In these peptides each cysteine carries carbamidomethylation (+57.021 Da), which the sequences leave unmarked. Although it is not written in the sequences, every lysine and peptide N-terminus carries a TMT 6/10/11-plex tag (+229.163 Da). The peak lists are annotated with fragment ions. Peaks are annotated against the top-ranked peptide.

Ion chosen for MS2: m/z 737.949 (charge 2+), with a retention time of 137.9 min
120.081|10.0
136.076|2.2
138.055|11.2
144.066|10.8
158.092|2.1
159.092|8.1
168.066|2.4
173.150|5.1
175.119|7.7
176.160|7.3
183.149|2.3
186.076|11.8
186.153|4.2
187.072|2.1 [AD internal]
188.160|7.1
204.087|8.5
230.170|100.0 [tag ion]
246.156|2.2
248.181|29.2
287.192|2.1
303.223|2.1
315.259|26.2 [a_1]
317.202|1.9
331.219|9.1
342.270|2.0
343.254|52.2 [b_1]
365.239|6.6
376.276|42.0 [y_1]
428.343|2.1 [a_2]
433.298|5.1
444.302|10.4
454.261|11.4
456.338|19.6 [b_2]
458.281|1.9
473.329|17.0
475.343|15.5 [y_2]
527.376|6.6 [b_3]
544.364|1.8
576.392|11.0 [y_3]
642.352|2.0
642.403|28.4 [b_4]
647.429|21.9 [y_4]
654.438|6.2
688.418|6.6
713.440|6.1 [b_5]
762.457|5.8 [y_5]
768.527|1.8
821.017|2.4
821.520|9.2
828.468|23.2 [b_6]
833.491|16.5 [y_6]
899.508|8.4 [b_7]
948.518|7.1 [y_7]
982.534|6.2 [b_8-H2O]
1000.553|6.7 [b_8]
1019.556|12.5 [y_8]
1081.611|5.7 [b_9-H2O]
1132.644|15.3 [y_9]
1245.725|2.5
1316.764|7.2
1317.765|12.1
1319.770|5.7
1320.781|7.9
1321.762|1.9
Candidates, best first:
- IIADADATVK [secure, 99%]
Modified residues: only the fixed ones
Monoisotopic mass: 1473.8808 Da
Matched intensity: 62%
Backbone bonds with an ion: 9 of 9
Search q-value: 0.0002
Source protein: Laminin subunit alpha-2 (LAMA2, P24043)
Location: 2091-2100
Protein's organism: Homo sapiens
Precursor neutral mass: 1473.883 Da
Residues whose order the peaks leave open: none

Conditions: Material from Homo sapiens was analysed. Conditions of this sample: material: lung tissue; clinical group: never-smoker lung adenocarcinoma without EGFR or ALK alteration; extract: tryptic peptides, high-pH reversed-phase fraction, global proteome; fraction: 19. Digest: trypsin. The spectra come from Q Exactive, and fragmentation was by HCD.